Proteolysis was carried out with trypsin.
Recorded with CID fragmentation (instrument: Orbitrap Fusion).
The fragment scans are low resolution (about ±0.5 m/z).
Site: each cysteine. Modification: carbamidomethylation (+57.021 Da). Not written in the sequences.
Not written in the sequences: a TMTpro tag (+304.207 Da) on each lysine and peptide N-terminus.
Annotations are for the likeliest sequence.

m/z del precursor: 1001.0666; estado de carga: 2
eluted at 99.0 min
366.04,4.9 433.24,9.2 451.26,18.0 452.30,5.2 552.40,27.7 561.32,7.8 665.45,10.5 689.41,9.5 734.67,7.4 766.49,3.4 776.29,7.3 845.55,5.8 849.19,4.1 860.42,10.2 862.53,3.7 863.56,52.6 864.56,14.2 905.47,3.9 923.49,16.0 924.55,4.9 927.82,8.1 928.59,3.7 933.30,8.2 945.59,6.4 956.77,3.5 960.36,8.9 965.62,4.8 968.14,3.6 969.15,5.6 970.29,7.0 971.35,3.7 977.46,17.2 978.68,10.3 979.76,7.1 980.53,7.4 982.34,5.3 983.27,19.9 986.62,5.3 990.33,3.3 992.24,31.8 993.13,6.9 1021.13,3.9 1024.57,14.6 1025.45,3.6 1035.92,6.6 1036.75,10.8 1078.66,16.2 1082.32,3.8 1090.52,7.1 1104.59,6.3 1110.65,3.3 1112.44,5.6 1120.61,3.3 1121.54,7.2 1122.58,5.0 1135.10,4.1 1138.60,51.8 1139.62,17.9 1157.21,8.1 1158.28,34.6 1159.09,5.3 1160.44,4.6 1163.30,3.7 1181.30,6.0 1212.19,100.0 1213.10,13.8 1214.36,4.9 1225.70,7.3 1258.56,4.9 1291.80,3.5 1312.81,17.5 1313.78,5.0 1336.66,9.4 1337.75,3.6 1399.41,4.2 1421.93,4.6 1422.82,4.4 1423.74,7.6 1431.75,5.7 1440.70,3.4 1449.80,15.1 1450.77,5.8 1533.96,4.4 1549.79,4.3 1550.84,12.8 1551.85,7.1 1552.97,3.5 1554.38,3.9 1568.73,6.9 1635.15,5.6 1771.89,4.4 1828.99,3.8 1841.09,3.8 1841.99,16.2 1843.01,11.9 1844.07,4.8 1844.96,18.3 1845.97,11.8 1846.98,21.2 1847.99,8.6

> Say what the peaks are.
451.26 = y1 +K, 552.40 = y2 +T, 665.45 = y3 +L, 766.49 = y4 +T, 863.56 = y5 +P, 1078.66 = y7 +TN, 1225.70 = y8 +F, 1312.81 = y9 +S, 433.24 = b1 +Q, 561.32 = b2 +Q, 689.41 = b3 +Q, 923.49 = b5 +SF, 1024.57 = b6 +T, 1138.60 = b7 +N, 1336.66 = b9 +PT, 1449.80 = b10 +L, 1550.84 = b11 +T, 845.55 = y5-H2O, 1423.74 = y10-NH3, 905.47 = b5-H2O, 1120.61 = b7-H2O, 1121.54 = b7-NH3, 1431.75 = b10-H2O, 1110.65 = a7, 992.24 = precursor-H2O^2, 452.30 = y1 13C, 864.56 = y5 13C, 924.55 = b5 13C, 1025.45 = b6 13C, 1122.58 = b7-NH3 13C, 1139.62 = b7 13C, 1313.78 = y9 13C, 1337.75 = b9 13C, 1450.77 = b10 13C

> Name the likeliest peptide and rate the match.
1. QQQSFTNPTLTK (confidence 0.99)

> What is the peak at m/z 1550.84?
What appears at m/z 1550.84 is b11, namely the first 11 residues (QQQSFTNPTLT), charge 1+.

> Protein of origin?
Peroxisomal membrane protein PEX13 (PEX13, Q92968), residues 351 to 362.